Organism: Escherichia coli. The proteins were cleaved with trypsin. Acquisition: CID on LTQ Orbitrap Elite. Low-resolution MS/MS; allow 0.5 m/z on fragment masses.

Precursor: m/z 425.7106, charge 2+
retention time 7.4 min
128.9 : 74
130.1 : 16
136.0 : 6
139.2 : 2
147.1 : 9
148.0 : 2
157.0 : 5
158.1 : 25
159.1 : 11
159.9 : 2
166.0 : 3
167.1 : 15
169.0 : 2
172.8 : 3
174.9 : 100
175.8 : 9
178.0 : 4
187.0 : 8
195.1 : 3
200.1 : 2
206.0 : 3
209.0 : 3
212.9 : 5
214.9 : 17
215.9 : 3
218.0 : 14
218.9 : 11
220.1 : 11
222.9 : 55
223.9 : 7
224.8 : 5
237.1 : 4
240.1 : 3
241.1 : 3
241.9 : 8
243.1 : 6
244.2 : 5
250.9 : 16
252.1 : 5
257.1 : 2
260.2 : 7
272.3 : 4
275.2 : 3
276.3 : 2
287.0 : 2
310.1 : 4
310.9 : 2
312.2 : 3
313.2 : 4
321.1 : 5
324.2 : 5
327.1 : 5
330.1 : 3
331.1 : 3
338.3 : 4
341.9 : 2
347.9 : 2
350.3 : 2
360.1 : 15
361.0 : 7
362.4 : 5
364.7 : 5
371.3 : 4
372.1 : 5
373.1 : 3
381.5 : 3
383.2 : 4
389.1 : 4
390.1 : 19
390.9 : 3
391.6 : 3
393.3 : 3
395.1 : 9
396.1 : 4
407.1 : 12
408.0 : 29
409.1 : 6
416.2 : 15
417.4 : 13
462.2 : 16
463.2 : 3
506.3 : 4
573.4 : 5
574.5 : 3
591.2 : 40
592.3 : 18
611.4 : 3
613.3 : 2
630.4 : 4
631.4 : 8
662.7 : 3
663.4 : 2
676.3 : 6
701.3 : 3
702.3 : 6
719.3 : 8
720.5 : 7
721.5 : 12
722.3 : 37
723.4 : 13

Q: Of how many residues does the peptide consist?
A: Its length is 7 residues.

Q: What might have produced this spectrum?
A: KMETGER (0.99)

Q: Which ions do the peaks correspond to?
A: 174.9 = y1+; 591.2 = y5+; 722.3 = y6+; 158.1 = y1-NH3+; 592.3 = y5+ isotope; 462.2 = y4+; 723.4 = y6+ isotope; 260.2 = b2+; 676.3 = b6+; 372.1 = b3-NH3+; 389.1 = b3+; 463.2 = y4+ isotope

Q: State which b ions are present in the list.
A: b2, b3 and b6.

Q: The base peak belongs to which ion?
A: Peak at m/z 174.9, assigned y1+: the last residue (R), charge 1+.